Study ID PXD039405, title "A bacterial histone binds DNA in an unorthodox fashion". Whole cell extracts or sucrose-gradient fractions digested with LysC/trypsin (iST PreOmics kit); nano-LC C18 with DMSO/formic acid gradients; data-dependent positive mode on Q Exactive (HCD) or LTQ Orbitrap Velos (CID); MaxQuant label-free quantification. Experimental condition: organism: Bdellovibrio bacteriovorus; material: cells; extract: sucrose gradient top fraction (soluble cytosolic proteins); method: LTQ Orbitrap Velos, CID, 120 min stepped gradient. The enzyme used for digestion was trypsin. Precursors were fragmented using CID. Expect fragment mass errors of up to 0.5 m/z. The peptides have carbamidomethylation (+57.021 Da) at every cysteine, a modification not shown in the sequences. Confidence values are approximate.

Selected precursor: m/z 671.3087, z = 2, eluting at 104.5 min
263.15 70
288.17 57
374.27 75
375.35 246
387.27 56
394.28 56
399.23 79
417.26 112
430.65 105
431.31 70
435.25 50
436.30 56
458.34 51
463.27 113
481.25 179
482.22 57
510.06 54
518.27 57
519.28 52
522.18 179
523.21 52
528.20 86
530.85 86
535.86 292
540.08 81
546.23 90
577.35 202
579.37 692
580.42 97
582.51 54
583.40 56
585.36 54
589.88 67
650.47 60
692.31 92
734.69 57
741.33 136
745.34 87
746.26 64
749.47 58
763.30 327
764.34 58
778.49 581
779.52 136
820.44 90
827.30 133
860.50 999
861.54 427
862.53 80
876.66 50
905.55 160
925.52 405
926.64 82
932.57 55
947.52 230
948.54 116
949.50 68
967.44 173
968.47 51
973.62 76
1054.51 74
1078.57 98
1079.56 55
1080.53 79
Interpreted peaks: 579.37 [y5], 778.49 [y7], 925.52 [y8], 763.30 [b7], 375.35 [y3], 967.44 [b9], 779.52 [y7 iso1], 463.27 [y8^2+], 417.26 [b4], 580.42 [y5 iso1], 692.31 [b6], 546.23 [b5-H2O], 820.44 [b8], 745.34 [b7-H2O], 926.64 [y8 iso1], 399.23 [b4-H2O], 1054.51 [y9], 650.47 [y6], 764.34 [b7 iso1], 288.17 [b3], 585.36 [y10^2+], 968.47 [b9 iso1]
Putative peptide: DGDEFQAGFTVR (confidence 99%)
Calculated monoisotopic mass: 1340.5997 Da
Mass error: +2.3 ppm
Source protein: Alpha-2-macroglobulin (B9G79_16840, A0A1Z3NCB9)
Position in protein: 1242-1253
Neutral mass: 1340.603 Da